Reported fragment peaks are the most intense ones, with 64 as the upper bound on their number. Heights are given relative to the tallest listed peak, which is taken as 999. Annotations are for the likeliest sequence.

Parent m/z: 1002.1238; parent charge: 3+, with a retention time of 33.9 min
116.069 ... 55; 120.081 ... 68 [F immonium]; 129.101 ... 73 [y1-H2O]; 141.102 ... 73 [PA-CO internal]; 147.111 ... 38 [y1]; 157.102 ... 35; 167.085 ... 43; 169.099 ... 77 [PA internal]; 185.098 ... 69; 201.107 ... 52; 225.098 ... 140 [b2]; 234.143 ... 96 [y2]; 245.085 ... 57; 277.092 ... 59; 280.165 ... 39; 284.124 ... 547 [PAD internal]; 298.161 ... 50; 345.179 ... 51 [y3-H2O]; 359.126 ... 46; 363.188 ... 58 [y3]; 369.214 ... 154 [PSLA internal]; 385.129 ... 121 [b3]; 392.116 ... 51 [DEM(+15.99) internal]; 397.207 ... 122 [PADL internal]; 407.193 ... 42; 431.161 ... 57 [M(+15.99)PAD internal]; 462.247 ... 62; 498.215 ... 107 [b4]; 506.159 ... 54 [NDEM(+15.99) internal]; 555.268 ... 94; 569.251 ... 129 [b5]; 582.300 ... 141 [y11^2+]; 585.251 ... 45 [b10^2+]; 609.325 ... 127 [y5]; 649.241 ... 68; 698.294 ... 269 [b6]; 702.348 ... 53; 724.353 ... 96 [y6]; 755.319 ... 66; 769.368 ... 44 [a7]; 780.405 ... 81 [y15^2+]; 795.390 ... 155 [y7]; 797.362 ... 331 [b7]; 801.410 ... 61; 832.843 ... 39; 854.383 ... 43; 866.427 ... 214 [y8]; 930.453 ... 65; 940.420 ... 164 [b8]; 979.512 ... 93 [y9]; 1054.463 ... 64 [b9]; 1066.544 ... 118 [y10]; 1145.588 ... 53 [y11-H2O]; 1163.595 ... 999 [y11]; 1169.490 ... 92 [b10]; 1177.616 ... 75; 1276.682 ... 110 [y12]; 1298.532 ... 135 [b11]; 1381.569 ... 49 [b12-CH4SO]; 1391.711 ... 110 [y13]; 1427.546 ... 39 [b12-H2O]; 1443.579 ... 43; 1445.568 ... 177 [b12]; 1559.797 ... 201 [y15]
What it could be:
1. SHC(+57.02)IAEVE(+14.02)NDEM(+15.99)PADLPSLAADFVESK (fairly high, 90%)
Modified residues: carbamidomethylation on C3, methylation on E8 and oxidation on M12
Elemental formula: C127H198N32O48S2
Calculated mass: 3003.3478 Da
Bond coverage: 23 of 26
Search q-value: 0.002
From protein: Albumin (ALB, P02768)
Species: Homo sapiens
Observed mass: 3003.350 Da

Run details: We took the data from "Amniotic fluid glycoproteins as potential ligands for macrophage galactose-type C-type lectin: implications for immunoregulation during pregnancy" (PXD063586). Organism(s): Homo sapiens. Conditions of this sample: material: amniotic fluid. The digesting enzyme was trypsin. MS/MS acquired on Orbitrap Exploris 480.